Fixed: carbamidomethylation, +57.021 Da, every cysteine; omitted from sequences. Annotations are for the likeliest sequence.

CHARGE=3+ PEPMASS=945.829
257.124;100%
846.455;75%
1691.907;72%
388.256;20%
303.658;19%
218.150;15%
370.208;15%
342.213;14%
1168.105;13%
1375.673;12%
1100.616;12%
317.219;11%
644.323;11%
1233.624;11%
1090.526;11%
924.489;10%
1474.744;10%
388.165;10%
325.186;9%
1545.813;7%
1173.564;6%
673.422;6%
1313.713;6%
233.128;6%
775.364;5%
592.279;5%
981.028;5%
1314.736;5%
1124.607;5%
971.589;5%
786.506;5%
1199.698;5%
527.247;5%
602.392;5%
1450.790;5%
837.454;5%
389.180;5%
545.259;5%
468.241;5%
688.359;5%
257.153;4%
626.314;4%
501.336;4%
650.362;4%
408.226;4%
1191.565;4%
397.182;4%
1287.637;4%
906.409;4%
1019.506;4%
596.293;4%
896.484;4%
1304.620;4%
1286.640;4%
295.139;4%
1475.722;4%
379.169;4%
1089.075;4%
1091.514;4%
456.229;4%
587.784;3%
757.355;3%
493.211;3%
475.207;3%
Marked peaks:
218.150 → y2
257.124 → b3
317.219 → y3
342.213 → a4
370.208 → b4
379.169 → internal PGSH
388.256 → y4
493.211 → internal PGSHN
501.336 → y5
592.279 → internal PGSHNV
602.392 → y6
673.422 → y7
786.506 → y8
837.454 → y17-H2O^2
846.455 → y17^2
924.489 → y19^2
971.589 → y10
981.028 → y20^2
1089.075 → y22^2
1100.616 → y11
1124.607 → y23^2
1168.105 → y24^2
1199.698 → y12
1233.624 → y25^2
1450.790 → y14
1691.907 → y17
What it could be:
1. GQAIMSASELGVPGSHNVENALATIAVAK	0.99
Calculated mass: 2834.4596 Da; Matched intensity: 67%; Cleavages seen: 19 of 28; Protein match: UDP-N-acetylmuramoylalanine--D-glutamate ligase (murD, Q8DVE3); Position in protein: 263-291; Protein's organism: Streptococcus mutans; Measured neutral mass: 2834.465 Da

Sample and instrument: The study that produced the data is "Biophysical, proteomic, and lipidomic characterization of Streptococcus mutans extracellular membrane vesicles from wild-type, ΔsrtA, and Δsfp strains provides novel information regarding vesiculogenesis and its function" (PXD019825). Source organism: Streptococcus mutans serotype C. Sample conditions: material: cytoplasmic membrane; medium: Terleckyj defined medium; genotype: wild type. Protease for the digest: trypsin. The experiment used Q Exactive HF as its mass spectrometer.